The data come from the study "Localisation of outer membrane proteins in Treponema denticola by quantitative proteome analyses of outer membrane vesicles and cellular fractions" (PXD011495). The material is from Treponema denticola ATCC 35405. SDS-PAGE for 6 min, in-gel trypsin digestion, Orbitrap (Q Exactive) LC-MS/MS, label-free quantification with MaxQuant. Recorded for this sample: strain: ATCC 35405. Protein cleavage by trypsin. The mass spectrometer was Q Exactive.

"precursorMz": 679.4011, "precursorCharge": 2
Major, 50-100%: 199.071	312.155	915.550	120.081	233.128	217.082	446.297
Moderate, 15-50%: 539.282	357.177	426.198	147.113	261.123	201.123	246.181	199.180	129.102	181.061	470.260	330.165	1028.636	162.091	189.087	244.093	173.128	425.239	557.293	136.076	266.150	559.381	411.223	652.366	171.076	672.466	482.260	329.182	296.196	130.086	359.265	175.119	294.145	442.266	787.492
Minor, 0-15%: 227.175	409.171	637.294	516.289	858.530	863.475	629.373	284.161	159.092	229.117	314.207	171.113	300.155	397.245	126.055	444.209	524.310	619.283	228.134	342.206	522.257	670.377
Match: ESLLGADLLSIVK
Estimated probability: 99%
Elemental formula: C61H108N14O20 | Theoretical neutral mass: 1356.7864 Da | Share of listed intensity explained: 57% | Cleavages seen: 11 of 12 | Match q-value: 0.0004 | Species: Treponema denticola | Neutral mass: 1356.788 Da | Stretches of unproven order: E1-S2
Peak identities:
| m/z | ion |
|---|---|
| 129.102 | y1-H2O |
| 130.086 | y1-NH3 |
| 147.113 | y1 |
| 171.113 | internal-LG |
| 173.128 | internal-SL-CO |
| 189.087 | a2 |
| 199.071 | b2-H2O |
| 199.180 | internal-LL-CO |
| 201.123 | internal-SL |
| 217.082 | b2 |
| 227.175 | internal-LL |
| 229.117 | internal-DL |
| 244.093 | internal-GAD |
| 246.181 | y2 |
| 296.196 | internal-SLL-H2O |
| 300.155 | internal-ADL |
| 312.155 | b3-H2O |
| 314.207 | internal-SLL |
| 330.165 | b3 |
| 357.177 | internal-LGAD |
| 359.265 | y3 |
| 425.239 | b4-H2O |
| 446.297 | y4 |
| 482.260 | b5-H2O |
| 559.381 | y5 |
| 672.466 | y6 |
| 787.492 | y7 |
| 858.530 | y8 |
| 915.550 | y9 |
| 1028.636 | y10 |